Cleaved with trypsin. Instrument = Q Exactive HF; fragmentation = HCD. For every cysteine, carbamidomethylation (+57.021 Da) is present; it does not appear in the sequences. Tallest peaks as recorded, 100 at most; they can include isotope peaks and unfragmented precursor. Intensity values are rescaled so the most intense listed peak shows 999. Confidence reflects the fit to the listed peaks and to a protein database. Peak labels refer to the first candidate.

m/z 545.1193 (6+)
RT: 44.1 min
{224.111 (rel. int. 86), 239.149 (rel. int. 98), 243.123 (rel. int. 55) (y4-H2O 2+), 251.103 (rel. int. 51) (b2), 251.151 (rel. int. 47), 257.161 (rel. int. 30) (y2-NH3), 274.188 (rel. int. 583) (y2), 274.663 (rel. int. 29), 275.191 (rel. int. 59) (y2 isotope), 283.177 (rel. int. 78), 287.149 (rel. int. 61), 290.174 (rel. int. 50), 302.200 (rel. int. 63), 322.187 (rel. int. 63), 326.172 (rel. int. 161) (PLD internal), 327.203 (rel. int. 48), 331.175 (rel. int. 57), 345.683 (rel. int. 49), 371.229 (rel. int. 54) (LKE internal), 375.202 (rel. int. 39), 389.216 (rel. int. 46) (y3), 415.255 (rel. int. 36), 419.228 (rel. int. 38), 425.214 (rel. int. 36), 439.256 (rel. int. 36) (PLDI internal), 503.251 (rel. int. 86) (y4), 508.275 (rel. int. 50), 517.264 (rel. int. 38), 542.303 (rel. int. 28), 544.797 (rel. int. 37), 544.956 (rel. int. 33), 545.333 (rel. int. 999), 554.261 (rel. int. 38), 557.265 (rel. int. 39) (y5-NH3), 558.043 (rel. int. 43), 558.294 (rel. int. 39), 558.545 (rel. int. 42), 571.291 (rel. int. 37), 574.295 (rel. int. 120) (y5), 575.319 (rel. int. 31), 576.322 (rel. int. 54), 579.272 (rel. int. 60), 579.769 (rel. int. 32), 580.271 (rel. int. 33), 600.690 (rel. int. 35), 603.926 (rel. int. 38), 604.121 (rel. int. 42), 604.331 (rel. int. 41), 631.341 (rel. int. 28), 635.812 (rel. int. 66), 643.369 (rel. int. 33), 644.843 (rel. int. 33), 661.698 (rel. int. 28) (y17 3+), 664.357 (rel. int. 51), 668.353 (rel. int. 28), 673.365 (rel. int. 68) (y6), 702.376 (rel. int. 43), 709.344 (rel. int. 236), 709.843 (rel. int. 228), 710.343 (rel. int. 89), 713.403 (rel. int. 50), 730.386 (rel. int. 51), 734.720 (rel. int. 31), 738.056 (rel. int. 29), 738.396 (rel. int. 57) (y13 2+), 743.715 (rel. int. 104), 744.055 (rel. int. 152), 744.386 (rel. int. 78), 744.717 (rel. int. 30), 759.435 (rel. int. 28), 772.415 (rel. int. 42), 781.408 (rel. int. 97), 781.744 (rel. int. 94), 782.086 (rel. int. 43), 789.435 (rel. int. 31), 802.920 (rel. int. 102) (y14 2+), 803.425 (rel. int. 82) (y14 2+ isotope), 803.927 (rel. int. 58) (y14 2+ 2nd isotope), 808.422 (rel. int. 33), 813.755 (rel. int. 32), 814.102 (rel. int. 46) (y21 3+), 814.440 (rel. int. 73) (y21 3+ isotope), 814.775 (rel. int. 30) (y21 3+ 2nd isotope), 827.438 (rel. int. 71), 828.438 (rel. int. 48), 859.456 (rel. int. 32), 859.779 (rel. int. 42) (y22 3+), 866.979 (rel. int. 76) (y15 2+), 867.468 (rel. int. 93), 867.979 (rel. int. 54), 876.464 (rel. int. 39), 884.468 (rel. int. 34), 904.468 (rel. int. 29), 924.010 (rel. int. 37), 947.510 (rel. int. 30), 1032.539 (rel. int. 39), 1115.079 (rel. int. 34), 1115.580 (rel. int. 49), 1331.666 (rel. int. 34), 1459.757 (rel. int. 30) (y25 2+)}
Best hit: SYPLDIHS(+27.99)VQDHLKELADRYAIVANDVR
Match confidence: tentative
Not ruled out: (+27.99)-SYPLDIHSVQDHLKELADRYAIVANDVR (doubtful); S(+27.99)YPLDIHSVQDHLKELADRYAIVANDVR (doubtful)
Positional isomers that this scan does not fully resolve.
Neutral mass: 3264.672 Da